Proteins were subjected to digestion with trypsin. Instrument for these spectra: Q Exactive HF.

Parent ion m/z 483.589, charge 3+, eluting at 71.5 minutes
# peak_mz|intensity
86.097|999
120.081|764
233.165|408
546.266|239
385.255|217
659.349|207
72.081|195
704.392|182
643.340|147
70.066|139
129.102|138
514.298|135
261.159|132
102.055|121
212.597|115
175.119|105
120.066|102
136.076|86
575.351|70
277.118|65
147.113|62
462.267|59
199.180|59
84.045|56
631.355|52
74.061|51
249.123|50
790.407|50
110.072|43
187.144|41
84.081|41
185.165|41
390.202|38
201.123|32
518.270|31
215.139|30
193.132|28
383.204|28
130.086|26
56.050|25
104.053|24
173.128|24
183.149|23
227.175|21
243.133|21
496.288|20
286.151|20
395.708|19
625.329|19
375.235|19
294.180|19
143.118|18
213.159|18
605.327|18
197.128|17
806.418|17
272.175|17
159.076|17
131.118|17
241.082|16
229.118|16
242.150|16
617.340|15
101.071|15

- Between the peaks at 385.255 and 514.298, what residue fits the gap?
  Here the gap is 129.043, a match for glutamate (E) with its residue mass of 129.043.

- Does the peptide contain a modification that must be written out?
  Modifications to report: none.

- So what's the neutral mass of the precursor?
  1447.745 Da. Working: subtract the proton mass 1.00728 from the m/z, then multiply by 3.

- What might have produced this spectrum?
  REPYLFEEPIR
Match probability: 99%

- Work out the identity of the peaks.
  86.097 [immonium L/I] | 120.081 [immonium F] | 233.165 [int(LF-CO)] | 546.266 [b4] | 385.255 [y3] | 659.349 [b5] | 643.340 [y5] | 70.066 [immonium P] | 514.298 [y4] | 261.159 [int(LF)] | 102.055 [immonium E] | 175.119 [y1] | 136.076 [immonium Y] | 277.118 [int(FE)] | 84.045 [immonium E-H2O] | 631.355 [a5] | 249.123 [int(FE-CO)] | 790.407 [y6] | 390.202 [int(LFE)] | 518.270 [a4] | 193.132 [y3(2+)] | 383.204 [b3] | 496.288 [y4-H2O] | 286.151 [b2] | 395.708 [y6(2+)] | 625.329 [y5-H2O] | 806.418 [b6]

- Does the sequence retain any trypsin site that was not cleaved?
  1, on the C-terminal side of R1.

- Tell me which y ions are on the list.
  y1, y3, y4, y5 and y6.